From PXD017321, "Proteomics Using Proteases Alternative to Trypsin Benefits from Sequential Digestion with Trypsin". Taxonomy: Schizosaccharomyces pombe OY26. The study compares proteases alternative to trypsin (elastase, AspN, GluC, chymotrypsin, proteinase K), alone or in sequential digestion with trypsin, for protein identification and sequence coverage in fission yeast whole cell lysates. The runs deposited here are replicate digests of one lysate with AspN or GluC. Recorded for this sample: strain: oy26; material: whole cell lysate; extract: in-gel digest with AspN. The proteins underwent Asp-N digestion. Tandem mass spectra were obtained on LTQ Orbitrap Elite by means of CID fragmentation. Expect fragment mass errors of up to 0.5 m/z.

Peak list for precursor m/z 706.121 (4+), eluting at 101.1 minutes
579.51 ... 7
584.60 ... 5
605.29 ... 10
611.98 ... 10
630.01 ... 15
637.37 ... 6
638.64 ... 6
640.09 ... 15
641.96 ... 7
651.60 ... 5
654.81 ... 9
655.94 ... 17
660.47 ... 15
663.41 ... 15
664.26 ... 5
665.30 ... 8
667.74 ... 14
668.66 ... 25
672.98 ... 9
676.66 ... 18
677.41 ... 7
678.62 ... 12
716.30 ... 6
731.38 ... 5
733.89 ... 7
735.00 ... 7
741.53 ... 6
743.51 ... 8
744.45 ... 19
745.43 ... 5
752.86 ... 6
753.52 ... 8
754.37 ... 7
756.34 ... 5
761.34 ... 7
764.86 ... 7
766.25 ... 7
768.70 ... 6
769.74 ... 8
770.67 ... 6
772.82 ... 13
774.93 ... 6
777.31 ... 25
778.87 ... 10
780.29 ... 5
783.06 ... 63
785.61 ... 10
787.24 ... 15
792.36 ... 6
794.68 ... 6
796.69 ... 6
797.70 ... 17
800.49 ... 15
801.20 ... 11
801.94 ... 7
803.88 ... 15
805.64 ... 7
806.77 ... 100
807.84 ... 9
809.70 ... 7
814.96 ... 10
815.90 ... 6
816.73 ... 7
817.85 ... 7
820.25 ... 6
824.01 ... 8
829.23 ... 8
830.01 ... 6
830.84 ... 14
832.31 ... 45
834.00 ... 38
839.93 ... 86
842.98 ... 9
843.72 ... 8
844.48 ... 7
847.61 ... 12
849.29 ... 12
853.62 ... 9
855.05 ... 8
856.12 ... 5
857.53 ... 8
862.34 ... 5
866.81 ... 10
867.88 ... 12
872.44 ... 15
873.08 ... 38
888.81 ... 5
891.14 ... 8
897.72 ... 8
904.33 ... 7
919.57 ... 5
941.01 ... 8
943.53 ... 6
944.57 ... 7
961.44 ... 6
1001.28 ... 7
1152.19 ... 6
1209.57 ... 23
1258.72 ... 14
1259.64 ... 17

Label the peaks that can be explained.
b24(3+) at 806.77 | b25(3+) at 839.93 | b23(3+) at 783.06 | y16(2+) at 834.00 | b25(2+) at 1258.72 | y15(2+) at 785.61

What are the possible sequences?
DIKAAIKAASEGPMKGVLGYTEDAVVST
Certainty: 95%

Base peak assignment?
For m/z 806.77, the assignment is b24(3+): the first 24 residues (DIKAAIKAASEGPMKGVLGYTEDA), charge 3+.

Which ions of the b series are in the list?
b23, b24 and b25.

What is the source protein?
Glyceraldehyde-3-phosphate dehydrogenase 1 (tdh1, P78958), residues 257 to 284.